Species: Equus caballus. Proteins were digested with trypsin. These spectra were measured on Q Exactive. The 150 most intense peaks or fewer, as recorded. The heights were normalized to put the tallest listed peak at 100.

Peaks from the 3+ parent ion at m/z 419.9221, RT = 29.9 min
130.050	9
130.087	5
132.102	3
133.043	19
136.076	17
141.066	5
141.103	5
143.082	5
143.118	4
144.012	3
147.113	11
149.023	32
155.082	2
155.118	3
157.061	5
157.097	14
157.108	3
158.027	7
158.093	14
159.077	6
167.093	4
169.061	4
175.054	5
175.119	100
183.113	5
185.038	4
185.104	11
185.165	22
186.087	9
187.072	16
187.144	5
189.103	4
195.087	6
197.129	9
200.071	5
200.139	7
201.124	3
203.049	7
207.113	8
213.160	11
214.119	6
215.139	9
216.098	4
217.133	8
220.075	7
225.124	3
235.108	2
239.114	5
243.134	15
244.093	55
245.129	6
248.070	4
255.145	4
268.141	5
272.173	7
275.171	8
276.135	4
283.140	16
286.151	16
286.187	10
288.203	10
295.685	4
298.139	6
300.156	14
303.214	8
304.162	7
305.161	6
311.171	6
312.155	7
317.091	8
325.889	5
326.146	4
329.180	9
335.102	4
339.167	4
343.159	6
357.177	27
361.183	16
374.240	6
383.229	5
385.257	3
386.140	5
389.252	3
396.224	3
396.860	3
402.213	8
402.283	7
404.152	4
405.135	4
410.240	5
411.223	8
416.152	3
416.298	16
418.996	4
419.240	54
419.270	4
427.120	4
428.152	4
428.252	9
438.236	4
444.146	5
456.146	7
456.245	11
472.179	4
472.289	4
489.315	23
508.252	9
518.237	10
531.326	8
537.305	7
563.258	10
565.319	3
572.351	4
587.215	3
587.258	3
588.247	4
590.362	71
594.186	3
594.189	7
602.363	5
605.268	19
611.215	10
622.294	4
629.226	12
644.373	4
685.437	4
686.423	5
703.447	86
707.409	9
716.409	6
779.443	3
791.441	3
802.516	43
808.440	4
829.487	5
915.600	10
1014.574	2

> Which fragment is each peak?
157.10 = b2; 157.11 = y1-H2O; 158.09 = y1-NH3; 175.12 = y1; 214.12 = b3; 244.09 = int(GGE); 286.19 = y2-NH3; 295.69 = y5++; 300.16 = int(GEL); 303.21 = y2; 343.16 = b4; 357.18 = int(GGEL); 385.26 = y3-NH3; 402.28 = y3; 428.25 = a5; 438.24 = b5-H2O; 456.25 = b5; 472.29 = y4-NH3; 489.32 = y4; 537.31 = b6-H2O; 572.35 = y5-H2O; 590.36 = y5; 685.44 = y6-H2O; 686.42 = y6-NH3; 703.45 = y6; 802.52 = y7; 915.60 = y8

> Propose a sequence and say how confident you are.
  VGGELVITSVKR, probability 99%
Looks chimeric with: FPGQLNADLRK [z=3] - 147.11 = y1; 245.13 = b2; 416.30 = y3; 531.33 = y4; 602.36 = y5; 716.41 = y6; 829.49 = y7; 1014.57 = y9